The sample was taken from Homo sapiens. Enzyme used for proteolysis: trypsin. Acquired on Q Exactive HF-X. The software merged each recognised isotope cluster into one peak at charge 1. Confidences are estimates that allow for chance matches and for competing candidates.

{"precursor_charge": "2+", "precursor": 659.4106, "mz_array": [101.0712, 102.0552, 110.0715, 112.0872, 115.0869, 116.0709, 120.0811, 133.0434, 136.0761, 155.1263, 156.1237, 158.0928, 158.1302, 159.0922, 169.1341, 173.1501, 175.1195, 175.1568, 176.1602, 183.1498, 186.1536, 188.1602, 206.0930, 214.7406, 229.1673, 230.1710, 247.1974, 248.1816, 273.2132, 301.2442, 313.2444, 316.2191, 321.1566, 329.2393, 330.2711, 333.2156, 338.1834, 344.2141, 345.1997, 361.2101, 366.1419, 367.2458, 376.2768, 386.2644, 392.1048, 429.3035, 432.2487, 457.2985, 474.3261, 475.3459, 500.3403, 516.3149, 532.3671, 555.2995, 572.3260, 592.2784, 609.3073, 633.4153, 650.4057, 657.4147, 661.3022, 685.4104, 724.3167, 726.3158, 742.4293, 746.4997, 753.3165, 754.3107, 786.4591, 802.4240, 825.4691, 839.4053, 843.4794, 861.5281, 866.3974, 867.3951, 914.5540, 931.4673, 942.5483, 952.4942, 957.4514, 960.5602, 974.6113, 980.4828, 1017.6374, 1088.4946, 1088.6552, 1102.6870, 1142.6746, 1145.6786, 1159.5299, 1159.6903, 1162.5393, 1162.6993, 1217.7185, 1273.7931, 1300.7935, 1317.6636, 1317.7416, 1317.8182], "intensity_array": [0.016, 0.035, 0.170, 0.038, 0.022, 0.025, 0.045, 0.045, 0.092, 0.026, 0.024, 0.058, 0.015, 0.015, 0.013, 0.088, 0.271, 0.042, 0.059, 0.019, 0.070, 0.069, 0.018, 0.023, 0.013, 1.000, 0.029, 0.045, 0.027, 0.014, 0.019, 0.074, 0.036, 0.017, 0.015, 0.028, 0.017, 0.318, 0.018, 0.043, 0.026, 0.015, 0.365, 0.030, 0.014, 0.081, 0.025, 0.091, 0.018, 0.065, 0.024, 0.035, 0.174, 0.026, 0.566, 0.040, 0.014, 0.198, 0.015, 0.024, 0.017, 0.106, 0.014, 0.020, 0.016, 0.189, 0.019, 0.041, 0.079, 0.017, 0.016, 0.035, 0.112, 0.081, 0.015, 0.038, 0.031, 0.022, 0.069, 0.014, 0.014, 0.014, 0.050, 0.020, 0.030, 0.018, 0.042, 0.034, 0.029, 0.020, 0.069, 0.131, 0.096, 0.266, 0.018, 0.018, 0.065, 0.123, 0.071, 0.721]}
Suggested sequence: (tmt)-NLDITGVK(tmt) (very strong, 99%)
Modifications: a TMT 6/10/11-plex tag on the N-terminus and a TMT 6/10/11-plex tag on K8
Formula: C53[13C]8H106N12[15N]2O17
Calculated monoisotopic mass: 1316.8069 Da
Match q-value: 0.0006
From protein: SAFB-like transcription modulator (SLTM, Q9NWH9)
Protein positions: 38-45
Peak identities:
230.17,cleaved tag
1317.82,precursor
572.33,b3
376.28,y1
344.21,b1
633.42,y4
746.50,y5
532.37,y3
843.48,b6
685.41,b4
457.30,b2
429.30,a2
861.53,y6
786.46,b5
316.22,a1
942.55,b7
475.35,y2
974.61,y7
914.55,a7
555.30,b3-NH3
657.41,a4
825.47,b6-H2O
650.41,precursor-H2O(2+)